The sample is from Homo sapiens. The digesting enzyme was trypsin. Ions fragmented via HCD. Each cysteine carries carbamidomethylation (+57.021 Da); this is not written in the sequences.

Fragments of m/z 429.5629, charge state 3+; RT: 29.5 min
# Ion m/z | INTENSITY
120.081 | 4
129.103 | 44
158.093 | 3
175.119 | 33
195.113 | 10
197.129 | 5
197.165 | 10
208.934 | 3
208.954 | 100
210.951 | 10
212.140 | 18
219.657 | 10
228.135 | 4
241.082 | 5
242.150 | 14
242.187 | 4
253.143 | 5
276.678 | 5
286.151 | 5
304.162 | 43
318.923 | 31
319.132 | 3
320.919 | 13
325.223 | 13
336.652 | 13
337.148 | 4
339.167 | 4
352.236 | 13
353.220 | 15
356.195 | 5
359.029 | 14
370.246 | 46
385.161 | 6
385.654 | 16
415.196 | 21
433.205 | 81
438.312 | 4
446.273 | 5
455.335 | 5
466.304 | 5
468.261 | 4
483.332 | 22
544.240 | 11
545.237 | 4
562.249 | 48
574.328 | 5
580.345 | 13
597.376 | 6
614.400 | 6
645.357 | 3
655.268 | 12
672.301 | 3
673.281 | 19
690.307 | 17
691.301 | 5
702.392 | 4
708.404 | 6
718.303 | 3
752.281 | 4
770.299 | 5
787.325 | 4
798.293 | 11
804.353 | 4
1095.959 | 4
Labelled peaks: {"175.119": "y1", "304.162": "y2", "433.205": "y3", "562.249": "y4", "690.307": "y5", "804.353": "y6", "242.187": "b2", "370.246": "b3", "483.332": "b4", "597.376": "b5", "158.093": "y1-NH3", "286.151": "y2-H2O", "415.196": "y3-H2O", "544.240": "y4-H2O", "672.301": "y5-H2O", "673.281": "y5-NH3", "336.652": "y5-H2O 2+", "337.148": "y5-NH3 2+", "787.325": "y6-NH3", "352.236": "b3-H2O", "353.220": "b3-NH3", "466.304": "b4-NH3", "580.345": "b5-NH3", "708.404": "b6-NH3", "455.335": "a4", "228.135": "IN internal", "242.150": "IQ internal", "356.195": "QIN internal"}
Rank 1: KIQINQEEER
Confidence in the match: 99%
PTMs: none
Elemental formula: C53H91N17O20
Monoisotopic mass: 1285.6626 Da
Protein's organism: Homo sapiens
Observed mass: 1285.667 Da
Order taken from the database: K1-I2